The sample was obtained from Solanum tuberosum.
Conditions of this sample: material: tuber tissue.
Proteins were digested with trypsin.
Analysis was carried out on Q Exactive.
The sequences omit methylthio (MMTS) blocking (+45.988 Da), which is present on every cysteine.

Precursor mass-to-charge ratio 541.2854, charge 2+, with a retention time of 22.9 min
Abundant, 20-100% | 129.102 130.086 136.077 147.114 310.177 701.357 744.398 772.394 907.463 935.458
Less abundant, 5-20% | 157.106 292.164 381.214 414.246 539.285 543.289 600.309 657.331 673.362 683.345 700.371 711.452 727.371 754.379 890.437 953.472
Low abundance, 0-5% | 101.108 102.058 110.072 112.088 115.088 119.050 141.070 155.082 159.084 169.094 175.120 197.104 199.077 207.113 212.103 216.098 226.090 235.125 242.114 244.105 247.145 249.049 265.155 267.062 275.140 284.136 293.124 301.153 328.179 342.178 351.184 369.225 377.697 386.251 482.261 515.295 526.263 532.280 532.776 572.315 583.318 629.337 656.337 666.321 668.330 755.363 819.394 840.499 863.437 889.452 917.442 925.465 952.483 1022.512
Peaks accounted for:
mz,ion
101.108,imm(K)
112.088,imm(R-NH3)
129.102,y1-H2O
130.086,y1-NH3
136.077,imm(Y)
147.114,y1
197.104,b2-NH3
284.136,b3-NH3
292.164,y2-H2O
310.177,y2
342.178,b7-H2O++
351.184,b7++
377.697,b8-H2O++
381.214,y3
386.251,a4
414.246,b4
482.261,y4
515.295,a5
526.263,b5-NH3
532.280,prec-H2O++
532.776,prec-NH3++
539.285,y5
543.289,b5
572.315,a6
600.309,b6
668.330,y6
673.362,a7
683.345,b7-H2O
701.357,b7
744.398,a8
754.379,b8-H2O
755.363,b8-NH3
772.394,b8
907.463,y9-H2O
917.442,b9-H2O
925.465,y9
935.458,b9
Proposed peptide: RGSIEGTAYK
Assignment confidence: 99%
Other contenders: none
Modifications: none | Molecular formula: C46H76N14O16 | Calculated mass: 1080.5564 Da | Intensity explained: 86% | Bonds covered: 7 of 9 | Precursor neutral mass: 1080.556 Da